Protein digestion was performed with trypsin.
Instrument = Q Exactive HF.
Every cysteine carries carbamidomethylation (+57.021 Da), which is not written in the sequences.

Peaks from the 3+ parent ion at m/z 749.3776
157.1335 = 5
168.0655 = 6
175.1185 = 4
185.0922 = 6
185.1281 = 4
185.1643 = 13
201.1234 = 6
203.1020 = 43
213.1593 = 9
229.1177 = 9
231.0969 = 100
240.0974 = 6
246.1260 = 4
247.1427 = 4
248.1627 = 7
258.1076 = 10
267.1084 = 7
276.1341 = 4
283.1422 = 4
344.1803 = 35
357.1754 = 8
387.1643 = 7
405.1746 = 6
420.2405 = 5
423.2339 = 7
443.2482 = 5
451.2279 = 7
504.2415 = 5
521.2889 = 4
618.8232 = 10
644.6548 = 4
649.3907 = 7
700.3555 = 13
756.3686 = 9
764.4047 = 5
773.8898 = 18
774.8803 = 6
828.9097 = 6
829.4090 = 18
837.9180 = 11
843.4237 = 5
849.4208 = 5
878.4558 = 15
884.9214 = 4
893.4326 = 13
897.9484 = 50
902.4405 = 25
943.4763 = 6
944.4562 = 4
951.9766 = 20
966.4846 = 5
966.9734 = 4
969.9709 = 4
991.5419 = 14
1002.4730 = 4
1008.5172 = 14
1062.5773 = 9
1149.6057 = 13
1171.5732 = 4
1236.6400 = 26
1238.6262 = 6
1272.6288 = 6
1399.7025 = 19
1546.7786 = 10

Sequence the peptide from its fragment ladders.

The precursor m/z of 749.3776 at charge 3+ translates to a neutral mass of 2245.111 Da.

y ladder from the C-terminus, baseline water + proton = 19.018:
y2 248.1627: +229.1449 = a gap (could be K + T, in either order)
y4 420.2405: +172.0778 = a gap (could be A + T, in either order)
y5 521.2889: +101.0484 = T
y6 649.3907: +128.1018 = K
y7 764.4047: +115.0140 = D
y8 878.4558: +114.0511 = N
y9 991.5419: +113.0861 = L/I
y10 1062.5773: +71.0354 = A
y11 1149.6057: +87.0284 = S
y12 1236.6400: +87.0343 = S
y13 1399.7025: +163.0625 = Y
y14 1546.7786: +147.0761 = F
Between the last y ion and the whole peptide (MH+): 699.34 = an unassigned stretch

From a start of one proton (1.007), the b ions read from the N-terminal end:
b2 231.0969: +230.0896 = a gap (could be E + T, or M + V, in either order)
b3 344.1803: +113.0834 = L/I
b4 443.2482: +99.0679 = V
b6 700.3555: +257.1073 = a gap (could be A + W, or E + Q, in either order)

These steps get as far as <gap 230.0896>LV<gap 257.1073>FYSSALNDKT<gap 172.0778><gap 229.1449>, leaving the gaps open. Any L could be I.

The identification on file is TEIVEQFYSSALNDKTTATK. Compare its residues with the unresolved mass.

230.0896 Da is TE, whose residues add up to 230.090.
257.1073 Da is EQ, whose residues add up to 257.101.
172.0778 Da is TA, whose residues add up to 172.085.
229.1449 Da is TK, whose residues add up to 229.143.
Calculated mass 2245.111 Da; observed 2245.111 Da.

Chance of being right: 0.99
Ion assignments:
ion	m/z
int. AL-CO	157.1335
int. AL	185.1281
int. IV-CO	185.1643
int. VE-CO	201.1234
a2	203.1020
int. IV	213.1593
int. VE	229.1177
b2	231.0969
int. EQ-H2O	240.0974
y2	248.1627
int. EQ	258.1076
int. QF	276.1341
b3	344.1803
int. VEQ	357.1754
int. EQF-H2O	387.1643
int. EQF	405.1746
y4	420.2405
b4	443.2482
int. VEQF	504.2415
y5	521.2889
y12^2+	618.8232
y6	649.3907
b6	700.3555
y7	764.4047
y14^2+	773.8898
y15-H2O^2+	828.9097
b7-H2O	829.4090
y15^2+	837.9180
y8	878.4558
y16-H2O^2+	893.4326
y16^2+	902.4405
y17^2+	951.9766
y9	991.5419
y18^2+	1008.5172
y10	1062.5773
y11	1149.6057
y12	1236.6400
y13	1399.7025
y14	1546.7786